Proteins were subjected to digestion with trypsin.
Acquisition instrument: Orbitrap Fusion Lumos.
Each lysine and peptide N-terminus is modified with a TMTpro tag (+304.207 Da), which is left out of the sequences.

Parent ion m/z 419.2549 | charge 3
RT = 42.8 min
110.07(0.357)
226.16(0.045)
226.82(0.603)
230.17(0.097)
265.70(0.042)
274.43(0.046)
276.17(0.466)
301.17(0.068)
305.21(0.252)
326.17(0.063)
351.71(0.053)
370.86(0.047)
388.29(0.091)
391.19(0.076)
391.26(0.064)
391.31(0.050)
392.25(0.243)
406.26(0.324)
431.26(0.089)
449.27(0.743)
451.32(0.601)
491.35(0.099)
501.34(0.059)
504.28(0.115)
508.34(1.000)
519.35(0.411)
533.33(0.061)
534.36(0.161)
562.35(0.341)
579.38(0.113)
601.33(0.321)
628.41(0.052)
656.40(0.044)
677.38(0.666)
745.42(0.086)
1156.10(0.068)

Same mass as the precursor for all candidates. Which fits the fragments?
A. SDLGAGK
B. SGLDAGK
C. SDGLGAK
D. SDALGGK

B

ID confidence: firm
Fragment ions: y1 = 451.32, y1^2 = 226.16, y2 = 508.34, y3 = 579.38, b1 = 392.25, b2 = 449.27, b3 = 562.35, b4 = 677.38, b2-H2O = 431.26, a3 = 534.36, tag ion = 305.21
Probable second peptide in the scan: TLHPLDTR (3+), giving y2 = 276.17, y3 = 391.19, y4 = 504.28, b2 = 519.35, y5 = 601.33, b3 = 656.40